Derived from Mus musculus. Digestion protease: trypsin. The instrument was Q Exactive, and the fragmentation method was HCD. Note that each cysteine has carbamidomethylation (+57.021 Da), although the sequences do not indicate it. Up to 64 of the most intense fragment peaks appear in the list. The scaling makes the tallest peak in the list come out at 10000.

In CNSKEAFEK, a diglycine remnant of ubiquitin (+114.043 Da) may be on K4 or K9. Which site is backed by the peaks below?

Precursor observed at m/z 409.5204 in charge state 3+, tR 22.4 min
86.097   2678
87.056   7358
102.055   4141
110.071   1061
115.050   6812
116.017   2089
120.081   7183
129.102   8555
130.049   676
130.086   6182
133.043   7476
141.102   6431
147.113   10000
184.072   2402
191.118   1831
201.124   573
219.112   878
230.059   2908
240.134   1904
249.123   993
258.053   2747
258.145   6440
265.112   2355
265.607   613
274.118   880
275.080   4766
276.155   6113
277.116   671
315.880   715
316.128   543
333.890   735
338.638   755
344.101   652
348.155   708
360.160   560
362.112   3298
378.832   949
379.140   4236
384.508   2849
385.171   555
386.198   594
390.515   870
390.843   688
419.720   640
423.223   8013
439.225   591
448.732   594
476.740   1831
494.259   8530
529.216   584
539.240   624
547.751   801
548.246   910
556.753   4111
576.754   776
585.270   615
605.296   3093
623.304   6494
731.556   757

Modified at K4: CNSK(+114.04)EAFEK. y1 at 147.113, y3 at 423.223 and y4 at 494.259 can be matched with the modification on K4, but not with it on K9.

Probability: 0.99
Peak annotations: 87.056 (imm N) | 102.055 (imm E) | 120.081 (imm F) | 129.102 (y1-H2O) | 130.086 (y1-NH3) | 133.043 (a1) | 147.113 (y1) | 191.118 (int(AF-CO)) | 219.112 (int(AF)) | 249.123 (int(FE-CO)) | 258.053 (b2-NH3) | 258.145 (y2-H2O) | 275.080 (b2) | 276.155 (y2) | 277.116 (int(FE)) | 344.101 (b3-H2O) | 348.155 (int(EAF)) | 362.112 (b3) | 423.223 (y3) | 476.740 (y7^2) | 494.259 (y4) | 605.296 (y5-H2O) | 623.304 (y5)